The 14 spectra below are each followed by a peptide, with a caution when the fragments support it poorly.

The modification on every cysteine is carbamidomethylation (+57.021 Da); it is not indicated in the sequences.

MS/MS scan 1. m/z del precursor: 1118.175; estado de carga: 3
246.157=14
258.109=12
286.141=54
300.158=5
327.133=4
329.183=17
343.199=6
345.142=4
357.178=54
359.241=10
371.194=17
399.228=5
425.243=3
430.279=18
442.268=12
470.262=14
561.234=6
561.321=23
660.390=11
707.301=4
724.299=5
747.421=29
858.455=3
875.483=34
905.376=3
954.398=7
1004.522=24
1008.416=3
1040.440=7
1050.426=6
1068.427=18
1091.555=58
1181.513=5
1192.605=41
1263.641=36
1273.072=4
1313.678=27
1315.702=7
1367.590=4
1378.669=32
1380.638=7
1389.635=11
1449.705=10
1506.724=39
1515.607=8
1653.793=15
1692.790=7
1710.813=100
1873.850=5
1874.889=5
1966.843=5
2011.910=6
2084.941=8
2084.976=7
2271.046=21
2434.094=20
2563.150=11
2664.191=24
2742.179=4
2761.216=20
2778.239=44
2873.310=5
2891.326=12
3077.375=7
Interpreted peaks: 1710.813 (y17), 1091.555 (y10), 357.178 (b4), 286.141 (b3), 1192.605 (y11), 1506.724 (y15), 1263.641 (y12), 875.483 (y8), 1378.669 (y13), 747.421 (y7), 1004.522 (y9), 561.321 (y5), 430.279 (y4), 371.194 (int ADAI), 329.183 (a4), 1653.793 (y16), 246.157 (y2), 470.262 (b5), 258.109 (int EQ), 442.268 (a5), 660.390 (y6), 359.241 (y3), 1449.705 (y14), 300.158 (int DAI), 345.142 (int NTE), 327.133 (int NTE-H2O), 858.455 (y8-NH3)
Interpretation: VADAINTEFGEEMAYGFGADATSEQSVMALAR with an M+1 precursor
Est. probability: 0.90
Also possible: VADAIN(deam)TEFGEEMAYGFGADATSEQSVMALAR, probability 0.10
Modified residues: none
Bond coverage: 19 of 31
Source protein: Sorbitol-6-phosphate dehydrogenase (DP202_12540, A0A330GAA0)
Taxon: Enterobacter cloacae
Observed mass: 3351.503 Da (M+1 peak)

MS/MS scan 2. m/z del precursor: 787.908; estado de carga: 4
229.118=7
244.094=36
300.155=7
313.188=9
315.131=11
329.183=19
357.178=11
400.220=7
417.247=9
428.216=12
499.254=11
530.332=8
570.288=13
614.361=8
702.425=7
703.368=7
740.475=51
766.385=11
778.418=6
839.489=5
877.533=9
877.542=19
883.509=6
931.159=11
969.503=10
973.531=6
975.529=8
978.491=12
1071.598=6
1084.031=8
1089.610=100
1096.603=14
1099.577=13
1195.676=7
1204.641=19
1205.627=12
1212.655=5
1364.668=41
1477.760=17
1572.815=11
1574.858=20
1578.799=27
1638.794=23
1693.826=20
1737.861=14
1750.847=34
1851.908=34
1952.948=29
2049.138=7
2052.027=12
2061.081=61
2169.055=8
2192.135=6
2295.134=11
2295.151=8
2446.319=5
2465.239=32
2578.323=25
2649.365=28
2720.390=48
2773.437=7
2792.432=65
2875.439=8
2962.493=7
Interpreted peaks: 1089.610 (y9), 740.475 (y6), 2720.390 (y25), 1364.668 (y11), 244.094 (b3), 1750.847 (y15), 1851.908 (y16), 2465.239 (y22), 1952.948 (y17), 2649.365 (y24), 1578.799 (y13), 2578.323 (y23), 1693.826 (y14), 329.183 (a4), 1204.641 (y10), 1477.760 (y12), 1096.603 (b12), 570.288 (b7), 2052.027 (y18), 428.216 (b5), 931.159 (y26^3+), 2295.134 (y20), 357.178 (b4), 499.254 (b6), 313.188 (int AAIG), 417.247 (y3), 877.533 (y7), 1084.031 (y19^2+), 975.529 (y8-NH3), 530.332 (y4), 229.118 (int DI), 400.220 (y3-NH3), 2773.437 (y26-H2O), 300.155 (int DIA), 1195.676 (b13), 1071.598 (y9-H2O)
Interpretation: AGDIAAAIGLKDVTTGDTLCDPDHPIILER with an M+1 precursor
Est. probability: 0.99
Also possible: -
Modified residues: only the fixed ones
Bond coverage: 22 of 29
Observed mass: 3147.603 Da (M+1 peak)

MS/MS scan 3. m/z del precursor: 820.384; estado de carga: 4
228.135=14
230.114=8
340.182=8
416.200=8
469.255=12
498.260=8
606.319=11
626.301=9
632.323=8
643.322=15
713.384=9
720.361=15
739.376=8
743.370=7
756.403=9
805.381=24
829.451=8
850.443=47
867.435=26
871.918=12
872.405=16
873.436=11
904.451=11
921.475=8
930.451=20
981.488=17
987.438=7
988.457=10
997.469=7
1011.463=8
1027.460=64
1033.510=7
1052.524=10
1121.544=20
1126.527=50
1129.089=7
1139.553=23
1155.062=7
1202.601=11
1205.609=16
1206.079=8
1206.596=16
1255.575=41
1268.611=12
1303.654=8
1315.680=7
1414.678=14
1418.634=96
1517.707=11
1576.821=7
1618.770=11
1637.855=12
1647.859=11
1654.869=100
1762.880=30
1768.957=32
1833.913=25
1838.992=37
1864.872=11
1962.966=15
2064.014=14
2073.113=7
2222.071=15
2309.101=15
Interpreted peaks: 1418.634 (y10), 1027.460 (y7), 1126.527 (y8), 850.443 (b8), 1255.575 (y9), 867.435 (y6), 1139.553 (b11), 1121.544 (b11-H2O), 930.451 (b18^2+), 981.488 (b9), 872.405 (b17-NH3^2+), 720.361 (y5), 228.135 (int LGG), 1414.678 (b13), 871.918 (b17-H2O^2+), 469.255 (y3), 1268.611 (b12-H2O), 1618.770 (y12), 1517.707 (y11), 606.319 (y4), 1052.524 (b10), 713.384 (b7)
Interpretation: KDLELGGHMASFQSSATVYEVCFNHFFR with an M+1 precursor
Est. probability: 0.99
Also possible: -
Modified residues: only the fixed ones
Bond coverage: 16 of 27
Observed mass: 3277.507 Da (M+1 peak)

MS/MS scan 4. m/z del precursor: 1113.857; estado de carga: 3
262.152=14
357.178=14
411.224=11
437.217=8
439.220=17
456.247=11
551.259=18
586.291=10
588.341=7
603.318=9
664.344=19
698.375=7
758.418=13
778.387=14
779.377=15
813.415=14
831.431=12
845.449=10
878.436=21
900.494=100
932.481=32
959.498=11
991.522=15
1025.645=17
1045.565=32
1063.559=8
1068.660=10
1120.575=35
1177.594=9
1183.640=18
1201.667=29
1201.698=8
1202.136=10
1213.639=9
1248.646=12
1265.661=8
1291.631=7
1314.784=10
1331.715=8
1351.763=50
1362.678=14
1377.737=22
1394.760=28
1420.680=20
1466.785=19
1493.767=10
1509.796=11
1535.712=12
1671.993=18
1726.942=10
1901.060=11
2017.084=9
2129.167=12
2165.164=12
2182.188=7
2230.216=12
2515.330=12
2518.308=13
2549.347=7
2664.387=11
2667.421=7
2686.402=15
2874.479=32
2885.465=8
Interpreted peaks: 900.494 (y9), 1120.575 (y11), 1420.680 (y14), 1535.712 (y15), 1248.646 (y12), 1063.559 (y10)
Interpretation: IAQQNDGEVWFSLDSLDGDQGYPGNLTATAR with an M+1 precursor
Est. probability: 0.60
Also possible: -
Observed mass: 3338.549 Da (M+1 peak)

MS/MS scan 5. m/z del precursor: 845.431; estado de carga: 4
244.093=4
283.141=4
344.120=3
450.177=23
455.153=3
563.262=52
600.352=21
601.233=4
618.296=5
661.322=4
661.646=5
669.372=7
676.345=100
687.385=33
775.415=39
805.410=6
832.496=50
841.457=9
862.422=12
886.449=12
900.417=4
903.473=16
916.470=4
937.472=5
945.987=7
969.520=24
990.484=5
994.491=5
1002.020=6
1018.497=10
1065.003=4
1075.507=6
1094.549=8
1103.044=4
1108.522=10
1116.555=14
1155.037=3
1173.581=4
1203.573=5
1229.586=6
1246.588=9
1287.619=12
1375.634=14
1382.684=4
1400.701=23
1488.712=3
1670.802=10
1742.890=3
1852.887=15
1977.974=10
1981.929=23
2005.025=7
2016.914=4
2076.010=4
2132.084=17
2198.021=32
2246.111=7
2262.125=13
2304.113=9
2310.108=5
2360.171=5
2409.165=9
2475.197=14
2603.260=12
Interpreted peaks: 676.345 (y5), 563.262 (y4), 775.415 (y6), 687.385 (b6), 969.520 (b9), 450.177 (y3), 1400.701 (b13), 600.352 (b5), 2132.084 (b19), 903.473 (y7), 1375.634 (y12), 1116.555 (b10), 2475.197 (b23), 2262.125 (y20), 2603.260 (b24), 1287.619 (b12), 886.449 (y7-NH3), 1018.497 (y8), 1977.974 (y17), 1246.588 (y11), 2409.165 (y21), 841.457 (b8), 1094.549 (y19-NH3^2+), 2246.111 (b21), 669.372 (b6-H2O), 1002.020 (b18^2+), 1229.586 (b23-NH3^2+), 2360.171 (b22), 244.093 (int DQ), 1173.581 (b11), 1382.684 (b13-H2O), 283.141 (int PGQ), 1103.044 (y19^2+), 344.120 (int GGND), 1742.890 (b16), 1488.712 (y13)
Interpretation: KPQFVSPGQM(ox)GNIVDKFIEGGNDQVILCDR with an M+1 precursor
Est. probability: 0.90
Also possible: -
Modified residues: oxidation on M10
Bond coverage: 19 of 29
Source protein: 2-dehydro-3-deoxyphosphooctonate aldolase (kdsA, A0ABD0BXR9)
Taxon: Enterobacter cloacae
Observed mass: 3377.695 Da (M+1 peak)

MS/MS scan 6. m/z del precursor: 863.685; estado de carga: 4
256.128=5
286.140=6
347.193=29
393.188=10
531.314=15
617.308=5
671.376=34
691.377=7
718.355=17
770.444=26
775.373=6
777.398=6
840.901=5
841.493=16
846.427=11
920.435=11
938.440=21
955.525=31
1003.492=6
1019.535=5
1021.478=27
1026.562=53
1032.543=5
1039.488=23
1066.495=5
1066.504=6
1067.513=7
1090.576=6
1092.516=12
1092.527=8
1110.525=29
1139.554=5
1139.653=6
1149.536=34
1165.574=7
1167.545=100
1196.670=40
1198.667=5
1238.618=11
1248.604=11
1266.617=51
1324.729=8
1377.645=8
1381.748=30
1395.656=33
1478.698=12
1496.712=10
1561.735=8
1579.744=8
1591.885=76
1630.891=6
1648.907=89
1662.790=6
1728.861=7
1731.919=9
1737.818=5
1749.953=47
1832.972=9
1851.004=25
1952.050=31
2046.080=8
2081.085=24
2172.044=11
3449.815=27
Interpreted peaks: no ion series assigned
Interpretation: unknown
Observed mass: 3450.711 Da

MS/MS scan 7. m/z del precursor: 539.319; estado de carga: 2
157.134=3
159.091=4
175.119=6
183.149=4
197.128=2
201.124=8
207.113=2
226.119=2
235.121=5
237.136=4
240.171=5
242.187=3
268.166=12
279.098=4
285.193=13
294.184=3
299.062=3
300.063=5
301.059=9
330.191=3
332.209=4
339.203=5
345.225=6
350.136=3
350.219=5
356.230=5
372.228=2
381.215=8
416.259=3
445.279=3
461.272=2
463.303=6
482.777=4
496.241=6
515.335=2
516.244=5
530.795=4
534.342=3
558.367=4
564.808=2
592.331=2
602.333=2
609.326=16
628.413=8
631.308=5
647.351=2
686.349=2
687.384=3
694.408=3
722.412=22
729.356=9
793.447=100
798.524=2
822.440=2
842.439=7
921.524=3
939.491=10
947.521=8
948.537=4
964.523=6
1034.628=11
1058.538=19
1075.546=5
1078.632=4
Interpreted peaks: 793.447 (y7), 722.412 (y6), 609.326 (y5), 285.193 (b2), 268.166 (b2-NH3), 947.521 (y8-NH3), 381.215 (y3), 496.241 (y4), 339.203 (b3-NH3), 356.230 (b3), 482.777 (y8^2+), 294.184 (y2), 350.136 (int DSF)
Interpretation: LK(carb)AILDSFK
Est. probability: 0.90
Also possible: -
Modified residues: carbamylation on K2
Bond coverage: 7 of 8
Observed mass: 1076.623 Da

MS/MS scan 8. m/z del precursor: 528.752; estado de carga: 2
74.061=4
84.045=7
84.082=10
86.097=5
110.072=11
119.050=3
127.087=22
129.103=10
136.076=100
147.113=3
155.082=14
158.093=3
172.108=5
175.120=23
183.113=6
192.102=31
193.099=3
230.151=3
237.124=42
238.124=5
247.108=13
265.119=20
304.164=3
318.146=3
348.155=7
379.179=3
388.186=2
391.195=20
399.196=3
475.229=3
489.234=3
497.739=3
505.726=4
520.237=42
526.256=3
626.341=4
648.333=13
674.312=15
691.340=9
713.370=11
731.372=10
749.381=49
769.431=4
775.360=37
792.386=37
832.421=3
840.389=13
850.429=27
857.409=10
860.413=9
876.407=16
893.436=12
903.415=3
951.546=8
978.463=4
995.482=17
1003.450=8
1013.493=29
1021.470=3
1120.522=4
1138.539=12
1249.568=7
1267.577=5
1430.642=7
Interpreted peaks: 136.076 (Y immonium), 520.237 (y4), 237.124 (a2), 775.360 (y6-NH3), 792.386 (y6), 175.120 (y1), 391.195 (y3), 265.119 (b2), 876.407 (y7-NH3), 674.312 (y5-NH3), 247.108 (b2-H2O), 893.436 (y7), 691.340 (y5), 84.045 (E-H2O immonium), 348.155 (b3-H2O), 74.061 (T immonium), 304.164 (y2), 489.234 (int TK(carb)ES), 158.093 (y1-NH3), 388.186 (y6-NH3^2+)
Interpretation: YTTK(carb)ESER
Est. probability: 0.90
Also possible: -
Modified residues: carbamylation on K4
Bond coverage: 7 of 7
Observed mass: 1055.489 Da

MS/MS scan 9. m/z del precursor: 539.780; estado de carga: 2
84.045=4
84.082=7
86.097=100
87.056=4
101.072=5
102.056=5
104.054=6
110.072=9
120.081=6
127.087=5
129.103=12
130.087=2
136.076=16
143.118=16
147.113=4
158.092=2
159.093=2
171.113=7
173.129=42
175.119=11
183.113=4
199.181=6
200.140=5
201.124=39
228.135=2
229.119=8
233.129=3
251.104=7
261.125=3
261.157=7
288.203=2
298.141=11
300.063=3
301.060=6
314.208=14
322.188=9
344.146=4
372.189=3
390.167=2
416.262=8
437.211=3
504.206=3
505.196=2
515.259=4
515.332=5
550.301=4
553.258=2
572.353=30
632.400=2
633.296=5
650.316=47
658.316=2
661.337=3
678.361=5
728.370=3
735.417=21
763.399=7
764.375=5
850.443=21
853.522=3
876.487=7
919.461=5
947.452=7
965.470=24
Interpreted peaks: 86.097 (L/I immonium), 201.124 (a2), 572.353 (y5), 965.470 (y8), 735.417 (y6), 850.443 (y7), 136.076 (Y immonium), 175.119 (y1), 229.119 (b2), 416.262 (y3), 947.452 (y8-H2O), 200.140 (int VQ-CO), 515.332 (y4), 101.072 (Q immonium), 344.146 (b3), 84.045 (Q-NH3 immonium), 228.135 (int VQ), 288.203 (y2), 158.092 (y1-NH3)
Interpretation: LS(fo)DYGVQLR
Est. probability: 0.85
Also possible: -
Modified residues: formylation on S2
Bond coverage: 8 of 8
Source protein: Small ribosomal subunit protein uS4 (rpsD, A0A0M3F0X6)
Taxon: Enterobacter cloacae
Observed mass: 1077.545 Da

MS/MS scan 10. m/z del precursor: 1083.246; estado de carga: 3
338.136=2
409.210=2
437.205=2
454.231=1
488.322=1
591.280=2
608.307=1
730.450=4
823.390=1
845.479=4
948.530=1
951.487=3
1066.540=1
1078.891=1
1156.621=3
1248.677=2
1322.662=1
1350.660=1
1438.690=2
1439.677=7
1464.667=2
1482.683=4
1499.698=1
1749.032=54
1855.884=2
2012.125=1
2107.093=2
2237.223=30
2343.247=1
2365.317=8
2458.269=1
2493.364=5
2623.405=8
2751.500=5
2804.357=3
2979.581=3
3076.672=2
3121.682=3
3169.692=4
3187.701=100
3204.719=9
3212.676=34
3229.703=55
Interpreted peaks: no ion series assigned
Interpretation: no confident match
Observed mass: 3246.716 Da

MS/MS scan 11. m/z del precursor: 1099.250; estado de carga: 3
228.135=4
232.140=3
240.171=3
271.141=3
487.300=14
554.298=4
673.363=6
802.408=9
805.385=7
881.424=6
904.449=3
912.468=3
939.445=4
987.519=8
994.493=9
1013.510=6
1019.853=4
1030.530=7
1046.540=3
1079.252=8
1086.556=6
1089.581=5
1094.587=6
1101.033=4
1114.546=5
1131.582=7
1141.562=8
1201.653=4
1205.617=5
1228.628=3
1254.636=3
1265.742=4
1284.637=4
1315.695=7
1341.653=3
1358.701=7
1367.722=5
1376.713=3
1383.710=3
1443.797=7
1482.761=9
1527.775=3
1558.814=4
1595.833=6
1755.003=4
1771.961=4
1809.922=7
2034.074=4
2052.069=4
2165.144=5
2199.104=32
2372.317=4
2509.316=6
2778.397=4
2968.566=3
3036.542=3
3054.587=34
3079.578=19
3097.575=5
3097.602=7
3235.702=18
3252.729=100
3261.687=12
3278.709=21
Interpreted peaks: 3079.578 (y29-H2O), 487.300 (y5), 802.408 (y8), 994.493 (b10), 1482.761 (b14), 1141.562 (b11), 1030.530 (y10), 3097.602 (y29), 1809.922 (b17), 1131.582 (y11), 1358.701 (y13), 881.424 (b9), 1013.510 (y10-NH3), 1595.833 (b15), 673.363 (y7), 1114.546 (y11-NH3), 2165.144 (b20), 1367.722 (b13), 2052.069 (b19), 2034.074 (b19-H2O), 2778.397 (y25-NH3), 1254.636 (b12), 1341.653 (y13-NH3), 232.140 (y2)
Interpretation: VVSGGTENHLFLLDLVDKNLTGK(carb)EADAALGR
Est. probability: 0.90
Also possible: -
Modified residues: carbamylation on K23
Bond coverage: 17 of 30
Observed mass: 3294.728 Da

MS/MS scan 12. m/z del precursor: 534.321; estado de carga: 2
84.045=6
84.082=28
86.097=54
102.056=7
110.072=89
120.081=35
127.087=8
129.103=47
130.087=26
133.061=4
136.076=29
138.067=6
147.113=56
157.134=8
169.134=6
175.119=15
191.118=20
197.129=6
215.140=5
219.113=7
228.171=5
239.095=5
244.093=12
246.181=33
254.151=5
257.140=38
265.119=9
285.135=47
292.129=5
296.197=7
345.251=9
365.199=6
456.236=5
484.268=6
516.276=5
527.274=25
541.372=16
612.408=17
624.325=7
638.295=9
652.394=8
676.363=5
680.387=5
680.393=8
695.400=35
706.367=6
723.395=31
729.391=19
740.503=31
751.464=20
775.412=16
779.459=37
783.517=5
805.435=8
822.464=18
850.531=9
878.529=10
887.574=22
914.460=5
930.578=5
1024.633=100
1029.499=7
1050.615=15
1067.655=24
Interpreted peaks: 110.072 (H immonium), 147.113 (y1), 285.135 (b2), 129.103 (y1-H2O), 257.140 (a2), 120.081 (F immonium), 695.400 (a6), 246.181 (y2), 723.395 (b6), 84.082 (K-NH3 immonium), 130.087 (y1-NH3), 527.274 (b4), 822.464 (b7), 612.408 (y6), 541.372 (y5), 345.251 (y3), 805.435 (b7-NH3), 624.325 (b5), 296.197 (int PVV), 197.129 (int PV), 706.367 (b6-NH3), 169.134 (int PV-CO), 930.578 (y8), 456.236 (b3), 228.171 (y2-H2O), 783.517 (y7)
Interpretation: HFK(carb)APVVVK
Est. probability: 0.90
Also possible: -
Modified residues: carbamylation on K3
Bond coverage: 8 of 8
Source protein: Asparagine--tRNA ligase (asnS, A0A7H8UJM9)
Taxon: Enterobacter cloacae
Observed mass: 1066.627 Da

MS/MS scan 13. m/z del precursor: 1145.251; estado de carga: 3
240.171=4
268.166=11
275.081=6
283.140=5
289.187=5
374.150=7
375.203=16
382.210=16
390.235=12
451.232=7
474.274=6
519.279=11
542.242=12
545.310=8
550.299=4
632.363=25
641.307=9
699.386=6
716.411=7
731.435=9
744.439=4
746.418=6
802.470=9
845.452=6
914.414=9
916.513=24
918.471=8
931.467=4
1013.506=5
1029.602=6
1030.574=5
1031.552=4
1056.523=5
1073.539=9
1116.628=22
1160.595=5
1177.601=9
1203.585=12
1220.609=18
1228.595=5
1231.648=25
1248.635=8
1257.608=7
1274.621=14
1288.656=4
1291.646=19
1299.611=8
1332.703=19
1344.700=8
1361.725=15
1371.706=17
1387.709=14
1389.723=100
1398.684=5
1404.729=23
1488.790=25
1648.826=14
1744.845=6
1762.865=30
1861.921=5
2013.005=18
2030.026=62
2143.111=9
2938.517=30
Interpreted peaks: 1389.723 (y14), 2030.026 (y20), 1762.865 (y17), 1488.790 (y15), 1231.648 (y12), 632.363 (y6), 916.513 (y9), 1404.729 (b12), 1116.628 (y11), 1332.703 (y13), 1291.646 (b11), 1220.609 (b10), 2013.005 (y20-NH3), 1371.706 (y14-H2O), 382.210 (int PAVN), 375.203 (b3), 1648.826 (y16), 1274.621 (b11-NH3), 1387.709 (b12-NH3), 542.242 (int PAVNC), 1203.585 (b10-NH3), 390.235 (y4), 519.279 (y5), 268.166 (int PAV), 1073.539 (b9), 2143.111 (y21), 641.307 (int PAVNCV), 731.435 (y7), 802.470 (y8), 545.310 (b5), 716.411 (b6), 374.150 (int VNC), 474.274 (b4), 699.386 (b6-NH3), 275.081 (int NC), 845.452 (b7), 1029.602 (y10), 1744.845 (y17-H2O), 289.187 (y3), 1861.921 (y18), 550.299 (y11-NH3^2+), 931.467 (y18^2+)
Interpretation: VFQVAK(carb)ENNFALPAVNCVGTDSINAVLETAAK
Est. probability: 0.90
Also possible: -
Modified residues: carbamylation on K6
Bond coverage: 25 of 31
Observed mass: 3432.731 Da

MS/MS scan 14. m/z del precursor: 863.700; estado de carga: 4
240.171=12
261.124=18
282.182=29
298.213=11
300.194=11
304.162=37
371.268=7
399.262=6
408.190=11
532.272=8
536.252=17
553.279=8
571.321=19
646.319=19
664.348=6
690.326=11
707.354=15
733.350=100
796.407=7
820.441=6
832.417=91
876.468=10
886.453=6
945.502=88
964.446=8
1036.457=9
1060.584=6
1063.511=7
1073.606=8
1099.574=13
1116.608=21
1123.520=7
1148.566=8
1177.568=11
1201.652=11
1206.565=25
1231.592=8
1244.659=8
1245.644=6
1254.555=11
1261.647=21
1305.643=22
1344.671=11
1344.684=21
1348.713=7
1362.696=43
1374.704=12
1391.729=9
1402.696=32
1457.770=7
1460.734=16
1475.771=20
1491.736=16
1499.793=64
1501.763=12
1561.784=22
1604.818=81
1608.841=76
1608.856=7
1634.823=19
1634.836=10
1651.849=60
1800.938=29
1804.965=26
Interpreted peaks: 733.350 (y6), 832.417 (y7), 945.502 (y8), 1604.818 (b14), 1651.849 (y13), 1362.696 (b12), 304.162 (y2), 1800.938 (b16), 282.182 (b3-H2O), 1116.608 (y9), 1261.647 (b11), 1344.684 (b12-H2O), 1475.771 (b13), 1634.823 (y13-NH3), 646.319 (y5), 261.124 (int PY), 536.252 (int PYFQ), 707.354 (int PYFQK(carb)), 1099.574 (y9-NH3), 1374.704 (y11-NH3), 300.194 (b3), 408.190 (int PYF), 1391.729 (y11), 1244.659 (y10), 532.272 (y4), 371.268 (a4), 1457.770 (b13-H2O), 399.262 (b4), 1245.644 (b21-NH3^2+), 820.441 (int PYFQK(carb)L)
Interpretation: ISVVGIYRDEETLEPVPYFQK(carb)LVSNIDER
Est. probability: 0.90
Also possible: -
Modified residues: carbamylation on K21
Bond coverage: 16 of 28
Source protein: Uracil phosphoribosyltransferase (upp, A0A7H8UEF9)
Taxon: Enterobacter cloacae
Observed mass: 3450.771 Da

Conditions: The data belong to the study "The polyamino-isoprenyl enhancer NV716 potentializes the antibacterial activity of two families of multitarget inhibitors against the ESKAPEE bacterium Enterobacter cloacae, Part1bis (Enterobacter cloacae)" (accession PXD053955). Biological source: Enterobacter cloacae. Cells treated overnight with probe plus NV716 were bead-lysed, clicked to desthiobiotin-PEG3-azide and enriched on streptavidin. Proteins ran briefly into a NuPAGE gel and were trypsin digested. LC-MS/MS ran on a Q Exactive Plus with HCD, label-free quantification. Digestion was done with trypsin. Instrument: Q Exactive Plus. Where isotope peaks gave a fragment's charge, it was converted to its singly charged m/z.